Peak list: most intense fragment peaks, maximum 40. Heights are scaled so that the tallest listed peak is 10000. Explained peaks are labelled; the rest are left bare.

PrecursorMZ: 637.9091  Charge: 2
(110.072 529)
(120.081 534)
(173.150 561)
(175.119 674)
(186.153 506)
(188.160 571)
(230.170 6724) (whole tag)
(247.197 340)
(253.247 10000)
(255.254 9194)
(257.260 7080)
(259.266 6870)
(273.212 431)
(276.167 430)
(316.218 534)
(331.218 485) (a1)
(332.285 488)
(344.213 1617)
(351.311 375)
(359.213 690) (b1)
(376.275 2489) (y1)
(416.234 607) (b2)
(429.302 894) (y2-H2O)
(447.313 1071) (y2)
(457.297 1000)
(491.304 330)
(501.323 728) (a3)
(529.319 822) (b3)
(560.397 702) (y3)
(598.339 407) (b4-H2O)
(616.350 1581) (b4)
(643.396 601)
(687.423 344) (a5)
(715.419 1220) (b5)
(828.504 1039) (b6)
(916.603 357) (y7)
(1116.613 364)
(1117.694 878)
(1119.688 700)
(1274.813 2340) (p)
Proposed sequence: (tmt)-EGLSVLAK(tmt)
Assignment confidence: firm
Chemical formula: C52[13C]8H105N11[15N]2O16; Theoretical neutral mass: 1273.8011 Da; Mass error: +2.0 ppm; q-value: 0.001

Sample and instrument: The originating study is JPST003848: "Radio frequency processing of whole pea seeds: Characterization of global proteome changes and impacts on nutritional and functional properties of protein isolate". This one is from Lathyrus oleraceus subsp. oleraceus. Experimental condition: material: seed protein isolate. The protease used was trypsin. Acquisition instrument: Q Exactive.